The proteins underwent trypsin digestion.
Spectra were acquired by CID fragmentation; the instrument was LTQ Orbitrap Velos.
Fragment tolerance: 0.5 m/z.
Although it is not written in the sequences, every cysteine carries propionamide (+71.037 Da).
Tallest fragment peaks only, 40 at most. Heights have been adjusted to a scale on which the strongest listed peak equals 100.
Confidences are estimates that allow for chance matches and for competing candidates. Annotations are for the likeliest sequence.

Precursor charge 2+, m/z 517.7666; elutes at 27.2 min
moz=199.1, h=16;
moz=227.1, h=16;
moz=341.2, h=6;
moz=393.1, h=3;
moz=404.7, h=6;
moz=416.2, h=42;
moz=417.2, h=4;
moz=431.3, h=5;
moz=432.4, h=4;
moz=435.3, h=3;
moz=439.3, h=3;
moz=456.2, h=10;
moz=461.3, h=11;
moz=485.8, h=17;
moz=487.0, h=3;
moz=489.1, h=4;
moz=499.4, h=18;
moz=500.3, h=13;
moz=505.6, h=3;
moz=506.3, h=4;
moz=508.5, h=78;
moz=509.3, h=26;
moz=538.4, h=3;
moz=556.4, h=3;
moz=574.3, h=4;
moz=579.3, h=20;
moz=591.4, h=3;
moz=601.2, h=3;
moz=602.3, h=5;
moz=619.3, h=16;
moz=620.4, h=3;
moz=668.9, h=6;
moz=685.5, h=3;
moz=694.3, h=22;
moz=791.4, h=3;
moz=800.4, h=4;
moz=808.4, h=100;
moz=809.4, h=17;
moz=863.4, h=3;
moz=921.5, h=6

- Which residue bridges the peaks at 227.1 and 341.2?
  A gap of 114.1 fits asparagine (N), residue mass 114.0.

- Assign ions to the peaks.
  y4 416.2, y5 579.3, y6 694.3, y7 808.4, y7++ 404.7, y8 921.5, y8++ 461.3, b2 227.1, b3 341.2, b4 456.2, b5 619.3, y7-NH3 791.4, b4-NH3 439.3, b5-NH3 602.3, a2 199.1, a5 591.4, prec-H2O++ 508.5, y4 isotope 417.2, b5 isotope 620.4, y7 isotope 809.4

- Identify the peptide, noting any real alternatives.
  1. ILNDYPGSR (confidence 0.99)